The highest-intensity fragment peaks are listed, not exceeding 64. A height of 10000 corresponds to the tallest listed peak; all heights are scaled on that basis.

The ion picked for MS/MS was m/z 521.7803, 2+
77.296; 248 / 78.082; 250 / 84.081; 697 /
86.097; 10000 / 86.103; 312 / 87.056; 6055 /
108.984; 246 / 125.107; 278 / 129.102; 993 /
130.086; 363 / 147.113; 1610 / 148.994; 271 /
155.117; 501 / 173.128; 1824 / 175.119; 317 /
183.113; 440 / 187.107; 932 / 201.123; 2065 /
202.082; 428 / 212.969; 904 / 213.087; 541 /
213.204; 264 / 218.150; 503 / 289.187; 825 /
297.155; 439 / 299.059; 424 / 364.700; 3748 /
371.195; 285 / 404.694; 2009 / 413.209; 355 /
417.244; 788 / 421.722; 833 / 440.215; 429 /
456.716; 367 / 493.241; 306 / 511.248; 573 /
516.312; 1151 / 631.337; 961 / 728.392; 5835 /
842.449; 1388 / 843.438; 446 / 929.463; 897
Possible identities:
1. LSNPDVQAAK [secure]
Precursor mass error: +0.5 ppm; Intensity explained: 81%; Bond coverage: 9 of 9; Peptide ends: one end was not made by the enzyme; Order not fixed by the main ion series: none
Annotated peaks:
* 147.11 = y1
* 218.15 = y2
* 289.19 = y3
* 417.24 = y4
* 516.31 = y5
* 631.34 = y6
* 728.39 = y7
* 364.70 = y7 2+
* 421.72 = y8 2+
* 929.46 = y9
* 201.12 = b2
* 129.10 = y1-H2O
* 130.09 = y1-NH3
* 413.21 = y8-NH3 2+
* 183.11 = b2-H2O
* 297.16 = b3-H2O
* 173.13 = a2
* 202.08 = int. SN
* 213.09 = int. PD
* 440.22 = int. PDVQ
* 511.25 = int. PDVQA
* 84.08 = imm(K-NH3)
* 86.10 = imm(L/I)
* 87.06 = imm(N)

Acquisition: The specimen is from Bos taurus. Recorded for this sample: strain: German Holstein; material: kidney cortex and medulla; medium: total mixed ration, 15% crude protein. Digestion protease: trypsin. Instrument = Q Exactive HF.